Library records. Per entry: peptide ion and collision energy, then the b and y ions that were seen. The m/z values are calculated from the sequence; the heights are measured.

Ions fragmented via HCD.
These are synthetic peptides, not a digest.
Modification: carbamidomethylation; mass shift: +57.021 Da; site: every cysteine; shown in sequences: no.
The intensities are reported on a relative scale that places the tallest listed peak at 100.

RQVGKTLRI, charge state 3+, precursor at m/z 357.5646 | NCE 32
```text
  moz 132.102; int 1; label y1
  moz 251.671; int 1; label y4++
  moz 285.167; int 80; label b2
  moz 288.203; int 37; label y2
  moz 315.719; int 1; label y5++
  moz 335.703; int 5; label b6++
  moz 384.235; int 24; label b3
  moz 392.245; int 2; label b7++
  moz 401.287; int 43; label y3
  moz 441.257; int 60; label b4
  moz 502.335; int 100; label y4
  moz 569.352; int 15; label b5
  moz 630.430; int 12; label y5
  moz 687.451; int 16; label y6
  moz 786.520; int 2; label y7
```

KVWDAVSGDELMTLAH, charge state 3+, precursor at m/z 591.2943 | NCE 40
```text
  moz 156.077; int 100; label y1
  moz 227.114; int 55; label y2
  moz 228.171; int 3; label b2
  moz 286.647; int 1; label y5++
  moz 340.198; int 15; label y3
  moz 414.250; int 8; label b3
  moz 441.246; int 32; label y4
  moz 529.277; int 13; label b4
  moz 572.286; int 28; label y5
  moz 600.314; int 20; label b5
  moz 685.370; int 8; label y6
  moz 699.382; int 15; label b6
  moz 786.414; int 3; label b7
  moz 814.413; int 2; label y7
  moz 958.463; int 10; label b9
  moz 1073.493; int 1; label y10
  moz 1087.505; int 7; label b10
```

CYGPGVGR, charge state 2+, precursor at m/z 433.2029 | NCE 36
```text
  moz 175.119; int 19; label y1
  moz 232.140; int 10; label y2
  moz 243.145; int 13; label y5++
  moz 324.101; int 6; label b2
  moz 331.209; int 4; label y3
  moz 353.188; int 1; label y7++
  moz 381.123; int 8; label b3
  moz 388.230; int 23; label y4
  moz 485.283; int 38; label y5
  moz 542.305; int 100; label y6
  moz 705.368; int 20; label y7
```

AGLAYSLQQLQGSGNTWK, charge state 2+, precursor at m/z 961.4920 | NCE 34
```text
  moz 129.066; int 3; label b2
  moz 147.113; int 12; label y1
  moz 242.150; int 100; label b3
  moz 313.187; int 42; label b4
  moz 333.192; int 25; label y2
  moz 434.240; int 16; label y3
  moz 476.250; int 7; label b5
  moz 548.283; int 10; label y4
  moz 563.282; int 8; label b6
  moz 605.304; int 30; label y5
  moz 676.366; int 3; label b7
  moz 692.336; int 22; label y6
  moz 749.358; int 76; label y7
  moz 804.425; int 6; label b8
  moz 877.416; int 28; label y8
  moz 932.484; int 5; label b9
  moz 990.500; int 41; label y9
  moz 1045.568; int 3; label b10
  moz 1118.559; int 21; label y10
  moz 1246.617; int 21; label y11
  moz 1359.702; int 15; label y12
  moz 1446.734; int 27; label y13
```

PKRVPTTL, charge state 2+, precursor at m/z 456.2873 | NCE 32
```text
  moz 132.102; int 46; label y1
  moz 226.155; int 7; label b2
  moz 233.150; int 75; label y2
  moz 241.166; int 4; label b4++
  moz 289.692; int 14; label b5++
  moz 334.197; int 3; label y3
  moz 340.216; int 47; label b6++
  moz 382.256; int 38; label b3
  moz 390.740; int 100; label b7++
  moz 407.761; int 6; label y7++
  moz 431.250; int 17; label y4
  moz 481.325; int 41; label b4
  moz 530.318; int 4; label y5
  moz 578.377; int 11; label b5
  moz 679.425; int 23; label b6
  moz 686.420; int 50; label y6
  moz 780.473; int 21; label b7
  moz 814.515; int 59; label y7
```

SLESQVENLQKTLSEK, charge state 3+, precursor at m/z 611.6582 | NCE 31
```text
  moz 147.113; int 24; label y1
  moz 201.123; int 80; label b2
  moz 330.166; int 7; label b3
  moz 363.187; int 9; label y3
  moz 476.271; int 39; label y4
  moz 530.803; int 4; label y9++
  moz 577.319; int 16; label y5
  moz 595.325; int 25; label y10++
  moz 644.859; int 47; label y11++
  moz 705.414; int 8; label y6
  moz 708.888; int 8; label y12++
  moz 752.404; int 77; label y13++
  moz 816.926; int 100; label y14++
  moz 833.473; int 20; label y7
  moz 1060.600; int 20; label y9
  moz 1189.642; int 24; label y10
  moz 1288.711; int 9; label y11
```

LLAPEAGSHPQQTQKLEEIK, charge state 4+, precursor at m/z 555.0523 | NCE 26
```text
  moz 147.113; int 2; label y1
  moz 227.175; int 30; label b2
  moz 260.197; int 6; label y2
  moz 298.213; int 8; label b3
  moz 447.917; int 1; label y11+++
  moz 565.300; int 3; label y15+++
  moz 608.315; int 4; label y16+++
  moz 631.366; int 1; label y5
  moz 640.666; int 100; label y17+++
  moz 664.345; int 70; label y18+++
  moz 671.372; int 10; label y11++
  moz 811.928; int 5; label y14++
  moz 847.447; int 10; label y15++
  moz 911.968; int 10; label y16++
  moz 960.495; int 4; label y17++
```

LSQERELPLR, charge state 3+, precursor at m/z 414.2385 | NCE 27
```text
  moz 175.119; int 4; label y1
  moz 201.123; int 3; label b2
  moz 385.256; int 7; label y3
  moz 392.245; int 2; label y6++
  moz 456.767; int 4; label y7++
  moz 498.340; int 2; label y4
  moz 520.796; int 24; label y8++
  moz 564.312; int 100; label y9++
  moz 743.368; int 3; label b6
```

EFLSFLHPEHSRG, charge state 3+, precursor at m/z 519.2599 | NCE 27
```text
  moz 277.118; int 7; label b2
  moz 319.172; int 1; label y3
  moz 341.667; int 5; label y6++
  moz 410.196; int 17; label y7++
  moz 456.231; int 2; label y4
  moz 466.738; int 13; label y8++
  moz 486.253; int 1; label b8++
  moz 540.273; int 31; label y9++
  moz 583.789; int 100; label y10++
  moz 585.274; int 1; label y5
  moz 640.331; int 45; label y11++
  moz 682.327; int 32; label y6
  moz 713.865; int 2; label y12++
  moz 819.386; int 4; label y7
```

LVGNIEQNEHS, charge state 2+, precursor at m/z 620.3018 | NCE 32
```text
  moz 213.160; int 37; label b2
  moz 243.109; int 31; label y2
  moz 270.181; int 8; label b3
  moz 372.151; int 13; label y3
  moz 384.224; int 13; label b4
  moz 486.194; int 22; label y4
  moz 497.308; int 4; label b5
  moz 563.760; int 2; label y10++
  moz 614.253; int 22; label y5
  moz 743.295; int 56; label y6
  moz 856.380; int 23; label y7
  moz 970.422; int 9; label y8
  moz 1027.444; int 100; label y9
  moz 1126.512; int 7; label y10
```

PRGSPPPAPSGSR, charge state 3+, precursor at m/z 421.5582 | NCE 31
```text
  moz 175.119; int 11; label y1
  moz 248.137; int 20; label b5++
  moz 252.132; int 40; label y5++
  moz 296.664; int 67; label b6++
  moz 319.172; int 7; label y3
  moz 336.177; int 7; label y7++
  moz 345.190; int 23; label b7++
  moz 380.709; int 9; label b8++
  moz 384.704; int 2; label y8++
  moz 398.215; int 7; label b4
  moz 406.204; int 37; label y4
  moz 495.267; int 19; label b5
  moz 503.257; int 100; label y5
  moz 505.257; int 2; label y11++
  moz 574.294; int 23; label y6
  moz 583.307; int 14; label y12++
  moz 592.320; int 4; label b6
  moz 671.347; int 21; label y7
  moz 760.410; int 20; label b8
  moz 768.400; int 2; label y8
```